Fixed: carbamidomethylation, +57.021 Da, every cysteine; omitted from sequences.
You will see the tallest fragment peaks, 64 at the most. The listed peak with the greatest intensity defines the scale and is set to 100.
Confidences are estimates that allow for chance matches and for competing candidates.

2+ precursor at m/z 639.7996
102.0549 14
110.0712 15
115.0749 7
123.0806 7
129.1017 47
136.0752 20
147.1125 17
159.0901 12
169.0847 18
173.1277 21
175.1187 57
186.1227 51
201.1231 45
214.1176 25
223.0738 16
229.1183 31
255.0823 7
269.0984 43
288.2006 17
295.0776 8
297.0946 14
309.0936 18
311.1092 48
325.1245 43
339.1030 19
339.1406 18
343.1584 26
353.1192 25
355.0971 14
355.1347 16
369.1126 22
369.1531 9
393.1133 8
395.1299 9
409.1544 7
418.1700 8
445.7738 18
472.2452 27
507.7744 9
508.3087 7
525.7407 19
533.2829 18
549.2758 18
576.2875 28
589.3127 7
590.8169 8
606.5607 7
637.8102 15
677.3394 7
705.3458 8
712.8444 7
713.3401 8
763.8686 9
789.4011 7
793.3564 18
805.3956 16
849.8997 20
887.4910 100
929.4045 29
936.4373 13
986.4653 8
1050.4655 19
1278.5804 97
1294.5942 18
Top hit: VENMQQNM[Oxidation]IR
Confidence in the match: favoured
Other candidates: VENM[Oxidation]QQNMIR - outside chance
Interpreted peaks (top candidate): 175.1187 y1; 288.2006 y2; 549.2758 y4; 677.3394 y5; 805.3956 y6; 936.4373 y7; 1050.4655 y8; 525.7407 y8^2; 229.1183 b2; 343.1584 b3; 201.1231 a2; 1278.5804 prec; 102.0549 E immonium

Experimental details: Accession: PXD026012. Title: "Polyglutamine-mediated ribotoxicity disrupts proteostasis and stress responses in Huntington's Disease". Species listed for the study: Homo sapiens and Mus musculus. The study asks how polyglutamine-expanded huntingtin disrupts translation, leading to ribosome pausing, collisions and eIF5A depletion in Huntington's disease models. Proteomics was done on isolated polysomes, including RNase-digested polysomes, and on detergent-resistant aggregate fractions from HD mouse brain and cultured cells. Recorded for this sample: method: HCD, Orbitrap MS/MS peak list (MaxQuant). Cleavage enzyme: trypsin. The software merged each recognised isotope cluster into one peak at charge 1.